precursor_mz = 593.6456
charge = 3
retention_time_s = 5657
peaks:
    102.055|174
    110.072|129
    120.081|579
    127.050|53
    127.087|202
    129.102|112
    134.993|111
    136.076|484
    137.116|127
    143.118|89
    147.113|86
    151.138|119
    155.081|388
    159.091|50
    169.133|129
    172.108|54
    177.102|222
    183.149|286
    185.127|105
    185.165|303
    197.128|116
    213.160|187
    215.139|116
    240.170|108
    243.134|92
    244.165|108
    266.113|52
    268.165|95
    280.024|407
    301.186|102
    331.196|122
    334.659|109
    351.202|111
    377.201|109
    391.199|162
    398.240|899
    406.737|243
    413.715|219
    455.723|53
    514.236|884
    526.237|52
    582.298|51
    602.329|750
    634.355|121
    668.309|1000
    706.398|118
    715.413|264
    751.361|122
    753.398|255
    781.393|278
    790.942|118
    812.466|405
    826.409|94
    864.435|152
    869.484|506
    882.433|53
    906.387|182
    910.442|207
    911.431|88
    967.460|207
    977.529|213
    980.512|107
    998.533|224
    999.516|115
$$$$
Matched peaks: 147.113 = y1+ +K | 244.165 = y2+ +P | 301.186 = y3+ +G | 398.240 = y4+ +P | 602.329 = y6+ +GF | 715.413 = y7+ +I | 812.466 = y8+ +P | 406.737 = y8++ | 869.484 = y9+ +G | 998.533 = y10+ +E | 514.236 = b5+ | 668.309 = b7+ +PG | 334.659 = b7++ | 781.393 = b8+ +I | 391.199 = b8++ | 910.442 = b9+ +E | 455.723 = b9++ | 967.460 = b10+ +G | 129.102 = y1-H2O+ | 980.512 = y10-H2O+ | 753.398 = a8+ | 127.087 = int(PG-CO) | 155.081 = int(PG) | 215.139 = int(IE-CO) | 243.134 = int(IE) | 268.165 = int(PGI) | 102.055 = imm E | 120.081 = imm F
Possible sequences:
1) GRQGDPGIEGPIGFPGPK	confident, 99%
Modifications: none
Elemental formula: C79H123N23O24
Cleavages seen: 11 of 17
Protein: Collagen alpha-2(VI) chain (COL6A2, P12110)
Location: 283-300
Measured neutral mass: 1777.915 Da

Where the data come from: The sample was obtained from Homo sapiens. Conditions of this sample: material: cultured cells; method: SILAC triplex (light, medium, heavy), Q Exactive HCD DDA; mixed cell types: embryonic stem cells, embryonic stem cell-derived MSC, bone marrow-derived MSC; extract: nuclear protein fraction; fraction: 6. Proteolysis: trypsin. Precursors were fragmented using HCD.